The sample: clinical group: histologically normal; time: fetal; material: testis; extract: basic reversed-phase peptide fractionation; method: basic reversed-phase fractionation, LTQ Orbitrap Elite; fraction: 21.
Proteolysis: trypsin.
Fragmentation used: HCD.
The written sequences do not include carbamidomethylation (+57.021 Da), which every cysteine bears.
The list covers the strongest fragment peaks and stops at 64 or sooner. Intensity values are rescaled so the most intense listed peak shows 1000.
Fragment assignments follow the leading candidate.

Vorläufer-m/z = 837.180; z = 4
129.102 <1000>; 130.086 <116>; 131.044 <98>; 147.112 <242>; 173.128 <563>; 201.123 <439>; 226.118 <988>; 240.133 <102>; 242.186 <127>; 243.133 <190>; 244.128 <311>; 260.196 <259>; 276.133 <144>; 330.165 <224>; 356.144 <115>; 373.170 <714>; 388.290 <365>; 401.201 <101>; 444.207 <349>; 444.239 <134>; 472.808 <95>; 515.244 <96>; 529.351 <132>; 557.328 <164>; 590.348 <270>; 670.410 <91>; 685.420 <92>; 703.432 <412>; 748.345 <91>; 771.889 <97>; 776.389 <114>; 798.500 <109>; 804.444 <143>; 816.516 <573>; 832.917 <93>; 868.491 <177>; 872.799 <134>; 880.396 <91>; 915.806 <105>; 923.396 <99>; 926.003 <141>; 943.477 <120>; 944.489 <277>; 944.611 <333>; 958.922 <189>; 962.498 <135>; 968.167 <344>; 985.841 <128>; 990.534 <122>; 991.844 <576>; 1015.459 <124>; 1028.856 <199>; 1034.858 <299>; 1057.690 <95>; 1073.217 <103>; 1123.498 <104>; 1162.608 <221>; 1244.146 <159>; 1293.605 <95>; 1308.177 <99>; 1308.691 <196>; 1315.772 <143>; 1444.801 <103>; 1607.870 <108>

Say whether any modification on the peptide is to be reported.
Yes, this peptide has carbamylation on the N-terminus.

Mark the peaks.
ion	m/z
y1 +K	147.112
y2 +L	260.196
y3 +K	388.290
y5 +SD	590.348
y6 +L	703.432
y7 +L	816.516
y8 +K	944.611
y8++	472.808
y9 +I	1057.690
y9++	529.351
y11 +EE	1315.772
y13 +YE	1607.870
y13++	804.444
y14++ +K	868.491
y15++ +D	926.003
y16++ +E	990.534
y19++ +SEK	1162.608
y20++ +Y	1244.146
y21++ +K	1308.177
y23+++ +SE	944.489
y24+++ +A	968.167
y25+++ +A	991.844
y26+++ +E	1034.858
b1 +[Carbamyl]-S	131.044
b2 +L	244.128
b3 +E	373.170
b4 +A	444.207
b5 +A	515.244
b13++	748.345
y1-H2O	129.102
y1-NH3	130.086
y2-H2O	242.186
y6-H2O	685.420
y7-H2O	798.500
b2-H2O	226.118
prec-NH3++++	832.917
LS-CO internal	173.128
LS internal	201.123
LE internal	243.133

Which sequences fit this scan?
[Carbamyl]-SLEAASEKYSEKEDKYEEEIKLLSDKLK
Match probability: 0.99

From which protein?
Tropomyosin alpha-4 chain (TPM4, P67936), residues 170 to 197.